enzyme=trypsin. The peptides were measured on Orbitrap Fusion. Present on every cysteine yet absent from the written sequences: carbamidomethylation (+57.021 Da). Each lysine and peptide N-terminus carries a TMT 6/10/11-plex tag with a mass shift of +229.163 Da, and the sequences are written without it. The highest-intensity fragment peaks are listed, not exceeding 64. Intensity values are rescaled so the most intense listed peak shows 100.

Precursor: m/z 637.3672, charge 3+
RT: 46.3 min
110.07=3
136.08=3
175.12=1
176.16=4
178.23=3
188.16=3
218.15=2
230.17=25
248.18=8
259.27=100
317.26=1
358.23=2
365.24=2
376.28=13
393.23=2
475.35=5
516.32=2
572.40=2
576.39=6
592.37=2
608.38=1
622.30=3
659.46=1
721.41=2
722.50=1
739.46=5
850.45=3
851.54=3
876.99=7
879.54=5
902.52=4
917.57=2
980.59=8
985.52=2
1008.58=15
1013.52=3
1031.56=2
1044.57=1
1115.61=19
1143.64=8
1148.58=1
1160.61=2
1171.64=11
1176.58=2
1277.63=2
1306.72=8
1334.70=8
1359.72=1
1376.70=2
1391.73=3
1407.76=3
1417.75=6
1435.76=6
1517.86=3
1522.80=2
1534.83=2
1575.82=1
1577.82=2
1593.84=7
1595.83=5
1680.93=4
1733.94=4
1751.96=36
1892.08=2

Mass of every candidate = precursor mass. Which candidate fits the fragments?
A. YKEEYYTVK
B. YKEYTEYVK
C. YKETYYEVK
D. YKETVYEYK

Selected: A, YKEEYYTVK.

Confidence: 99%
Peak identities: 376.28 (y1+), 475.35 (y2+), 576.39 (y3+), 739.46 (y4+), 902.52 (y5+), 1031.56 (y6+), 1160.61 (y7+), 1517.86 (y8+), 393.23 (b1+), 879.54 (b3+), 1008.58 (b4+), 1171.64 (b5+), 1334.70 (b6+), 1435.76 (b7+), 1534.83 (b8+), 1417.75 (b7-H2O+), 365.24 (a1+), 722.50 (a2+), 851.54 (a3+), 980.59 (a4+), 1143.64 (a5+), 1306.72 (a6+), 1407.76 (a7+), 136.08 (Imm-Y), 230.17 (tag ion)